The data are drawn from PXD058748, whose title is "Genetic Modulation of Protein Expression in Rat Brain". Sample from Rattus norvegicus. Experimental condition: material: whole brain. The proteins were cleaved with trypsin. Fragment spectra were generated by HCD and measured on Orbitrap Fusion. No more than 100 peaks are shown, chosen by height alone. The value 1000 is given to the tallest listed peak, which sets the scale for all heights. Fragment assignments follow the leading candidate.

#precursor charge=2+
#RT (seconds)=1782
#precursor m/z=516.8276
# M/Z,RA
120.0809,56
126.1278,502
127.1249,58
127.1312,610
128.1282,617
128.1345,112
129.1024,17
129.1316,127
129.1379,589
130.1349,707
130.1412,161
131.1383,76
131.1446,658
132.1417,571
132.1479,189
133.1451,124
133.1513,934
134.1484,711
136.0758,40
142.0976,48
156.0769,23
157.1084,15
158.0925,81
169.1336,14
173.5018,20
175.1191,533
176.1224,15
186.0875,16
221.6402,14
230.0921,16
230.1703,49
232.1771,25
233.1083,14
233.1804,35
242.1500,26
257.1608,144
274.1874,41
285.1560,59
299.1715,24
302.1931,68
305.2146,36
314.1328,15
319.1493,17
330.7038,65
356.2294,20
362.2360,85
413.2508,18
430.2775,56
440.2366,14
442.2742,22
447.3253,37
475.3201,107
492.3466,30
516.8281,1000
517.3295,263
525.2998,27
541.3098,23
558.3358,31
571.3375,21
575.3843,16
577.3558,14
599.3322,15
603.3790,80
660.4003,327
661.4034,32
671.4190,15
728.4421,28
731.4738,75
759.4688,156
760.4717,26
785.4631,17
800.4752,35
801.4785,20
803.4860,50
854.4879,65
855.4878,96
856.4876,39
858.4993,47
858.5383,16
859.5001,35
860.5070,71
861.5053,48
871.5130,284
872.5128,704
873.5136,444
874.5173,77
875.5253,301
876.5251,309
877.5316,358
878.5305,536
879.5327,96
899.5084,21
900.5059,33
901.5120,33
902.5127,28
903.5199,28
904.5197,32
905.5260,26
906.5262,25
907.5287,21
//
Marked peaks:
175.12 → y1+
274.19 → y2+
430.28 → y4+
558.34 → y5+
671.42 → y6+
362.24 → b1+
475.32 → b2+
603.38 → b3+
660.40 → b4+
759.47 → b5+
858.54 → b6+
157.11 → y1-H2O+
158.09 → y1-NH3+
257.16 → y2-NH3+
356.23 → y3-NH3+
413.25 → y4-NH3+
541.31 → y5-NH3+
447.33 → a2+
575.38 → a3+
731.47 → a5+
516.83 → parent++
285.16 → internal-QGV
299.17 → internal-IQG
305.21 → cleaved tag
126.13 → tag reporter
127.12 → tag reporter
127.13 → tag reporter
128.13 → tag reporter
128.13 → tag reporter
129.13 → tag reporter
129.14 → tag reporter
130.13 → tag reporter
130.14 → tag reporter
131.14 → tag reporter
131.14 → tag reporter
132.14 → tag reporter
132.15 → tag reporter
133.15 → tag reporter
133.15 → tag reporter
134.15 → tag reporter
176.12 → y1+ isotope
517.33 → parent++ isotope
661.40 → b4+ isotope
760.47 → b5+ isotope
Best candidate: (tmtpro)-GIQGVVR
Confidence in the match: weak
Competing matches: (tmtpro)-GLQGVVR (weak)
Leucine and isoleucine cannot be told apart here.